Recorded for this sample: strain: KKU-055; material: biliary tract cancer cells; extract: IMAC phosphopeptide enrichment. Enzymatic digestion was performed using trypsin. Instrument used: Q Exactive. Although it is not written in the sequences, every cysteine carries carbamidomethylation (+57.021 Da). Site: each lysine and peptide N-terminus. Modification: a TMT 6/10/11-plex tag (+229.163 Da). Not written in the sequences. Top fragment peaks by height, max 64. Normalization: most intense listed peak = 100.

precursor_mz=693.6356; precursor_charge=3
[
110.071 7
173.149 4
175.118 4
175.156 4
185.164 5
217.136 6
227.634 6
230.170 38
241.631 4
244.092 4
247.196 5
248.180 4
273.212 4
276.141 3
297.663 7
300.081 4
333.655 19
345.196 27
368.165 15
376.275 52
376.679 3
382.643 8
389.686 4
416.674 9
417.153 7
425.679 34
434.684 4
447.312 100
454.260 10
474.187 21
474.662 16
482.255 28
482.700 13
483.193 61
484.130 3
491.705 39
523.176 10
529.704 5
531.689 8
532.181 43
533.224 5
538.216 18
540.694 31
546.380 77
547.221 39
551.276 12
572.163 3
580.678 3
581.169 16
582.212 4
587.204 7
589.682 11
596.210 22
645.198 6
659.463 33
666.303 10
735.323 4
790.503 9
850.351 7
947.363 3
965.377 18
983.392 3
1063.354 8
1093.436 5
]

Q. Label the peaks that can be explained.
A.
  376.275 y1
  447.312 y2
  546.380 y3
  659.463 y4
  790.503 y5
  345.196 b1
  482.255 b2
  241.631 b2^2
  382.643 b4^2
  581.169 b7^2
  645.198 b8^2
  551.276 b3-H3PO4
  276.141 b3-H3PO4^2
  666.303 b4-H3PO4
  333.655 b4-H3PO4^2
  417.153 b5-H3PO4^2
  474.662 b6-H3PO4^2
  1063.354 b7-H3PO4
  532.181 b7-H3PO4^2
  572.163 b7-H2O^2
  596.210 b8-H3PO4^2
  454.260 a2
  244.092 internal-DQ
  110.071 immonium H
  230.170 cleaved tag

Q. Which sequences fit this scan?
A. DHS(ph)DS(ph)DDQMLVAK
Chance of being right: 99%